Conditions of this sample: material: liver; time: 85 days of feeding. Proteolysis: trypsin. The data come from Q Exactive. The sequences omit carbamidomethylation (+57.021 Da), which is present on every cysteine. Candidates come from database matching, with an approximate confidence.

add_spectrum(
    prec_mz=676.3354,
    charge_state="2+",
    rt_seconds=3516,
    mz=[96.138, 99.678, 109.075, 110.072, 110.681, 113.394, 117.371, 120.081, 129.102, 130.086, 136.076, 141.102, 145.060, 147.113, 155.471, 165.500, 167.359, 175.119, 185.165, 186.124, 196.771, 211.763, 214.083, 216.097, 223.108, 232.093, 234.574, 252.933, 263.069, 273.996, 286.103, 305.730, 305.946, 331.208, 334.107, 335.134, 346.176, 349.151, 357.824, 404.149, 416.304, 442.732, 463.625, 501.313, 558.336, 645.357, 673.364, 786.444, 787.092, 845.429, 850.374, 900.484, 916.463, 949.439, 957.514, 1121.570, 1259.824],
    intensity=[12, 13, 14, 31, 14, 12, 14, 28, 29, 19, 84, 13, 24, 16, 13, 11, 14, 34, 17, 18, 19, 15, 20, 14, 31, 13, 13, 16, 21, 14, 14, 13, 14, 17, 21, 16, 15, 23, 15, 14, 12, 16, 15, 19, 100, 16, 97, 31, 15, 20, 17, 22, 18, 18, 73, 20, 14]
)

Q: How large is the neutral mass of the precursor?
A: Neutral mass: 1350.656 Da; formula: (m/z − 1.00728) × 2.

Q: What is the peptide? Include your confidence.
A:
* SGSYGNLDGGIGVR	0.99

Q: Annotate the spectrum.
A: 136.076 = Y immonium; 145.060 = b2; 175.119 = y1; 214.083 = b3-H2O; 232.093 = b3; 331.208 = y3; 335.134 = int. YGN; 501.313 = y5; 558.336 = y6; 673.364 = y7; 786.444 = y8; 900.484 = y9; 957.514 = y10

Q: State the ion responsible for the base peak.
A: The signal at m/z 558.336 is annotated y6: the last 6 residues (GGIGVR), charge 1+.